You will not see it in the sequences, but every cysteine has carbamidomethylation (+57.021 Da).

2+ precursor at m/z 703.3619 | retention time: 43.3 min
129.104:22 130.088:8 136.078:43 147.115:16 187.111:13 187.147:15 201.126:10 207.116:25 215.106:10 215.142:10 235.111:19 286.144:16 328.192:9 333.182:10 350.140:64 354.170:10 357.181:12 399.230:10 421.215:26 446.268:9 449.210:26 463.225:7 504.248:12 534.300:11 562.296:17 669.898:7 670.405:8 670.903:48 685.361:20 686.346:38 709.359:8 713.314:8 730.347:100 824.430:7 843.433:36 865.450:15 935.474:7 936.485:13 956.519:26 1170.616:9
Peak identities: [(147.115, "y(1)"), (504.248, "y(5)"), (730.347, "y(7)"), (843.433, "y(8)"), (956.519, "y(9)"), (1170.616, "y(11)"), (235.111, "b(2)"), (350.140, "b(3)"), (449.210, "b(4)"), (562.296, "b(5)"), (129.104, "y(1)-18"), (130.088, "y(1)-17"), (713.314, "y(7)-17"), (207.116, "a(2)"), (421.215, "a(4)"), (534.300, "a(5)"), (328.192, "int(DVI)"), (399.230, "int(ADVI)"), (136.078, "immonium Y")]
Top candidate: YADVIIPEGGENK selected as M+1 (probable, 90%)
PTMs: none
Chemical formula: C62H97N15O22
Monoisotopic mass: 1403.6933 Da
Share of listed intensity explained: 62%
Backbone bonds with an ion: 7 of 12
Order not shown by the fragments: Y1-A2, P7-E8, G9-N12
Likely also present: DVAALAGVSTSTASR/2 at m/z 703.37, with b(2) 215.106, b(3) 286.144, b(4) 357.181, y(7) 709.359, y(9) 865.450, y(10) 936.485

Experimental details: The proteins had been digested by trypsin. The peptide ions were fragmented by HCD; the mass spectrometer was Q Exactive HF-X.